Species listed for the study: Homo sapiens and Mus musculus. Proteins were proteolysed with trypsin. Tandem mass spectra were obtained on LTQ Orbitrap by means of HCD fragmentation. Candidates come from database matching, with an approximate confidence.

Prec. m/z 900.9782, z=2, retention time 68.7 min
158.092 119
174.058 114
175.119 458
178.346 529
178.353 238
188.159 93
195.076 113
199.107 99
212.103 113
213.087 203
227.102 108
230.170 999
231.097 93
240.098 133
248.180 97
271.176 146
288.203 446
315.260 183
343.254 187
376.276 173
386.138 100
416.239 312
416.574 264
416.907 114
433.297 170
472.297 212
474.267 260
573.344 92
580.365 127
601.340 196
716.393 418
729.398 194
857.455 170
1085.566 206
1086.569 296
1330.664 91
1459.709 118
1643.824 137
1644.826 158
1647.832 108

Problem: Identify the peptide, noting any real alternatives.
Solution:
#1 (tmt)-LEEQQLDIEGELR (99%)

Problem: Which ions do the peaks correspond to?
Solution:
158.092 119 y1-NH3
174.058 114 unknown
175.119 458 y1
178.346 529 unknown
178.353 238 unknown
188.159 93 unknown
195.076 113 unknown
199.107 99 unknown
212.103 113 unknown
213.087 203 unknown
227.102 108 unknown
230.170 999 cleaved tag
231.097 93 unknown
240.098 133 unknown
248.180 97 unknown
271.176 146 y2-NH3
288.203 446 y2
315.260 183 a1
343.254 187 b1
376.276 173 unknown
386.138 100 unknown
416.239 312 unknown
416.574 264 unknown
416.907 114 unknown
433.297 170 unknown
472.297 212 b2
474.267 260 y4
573.344 92 a3
580.365 127 unknown
601.340 196 b3
716.393 418 y6
729.398 194 b4
857.455 170 b5
1085.566 206 b7
1086.569 296 unknown
1330.664 91 unknown
1459.709 118 unknown
1643.824 137 unknown
1644.826 158 unknown
1647.832 108 unknown

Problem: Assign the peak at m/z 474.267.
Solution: m/z 474.267 = y4; the last 4 residues (GELR), charge 1+.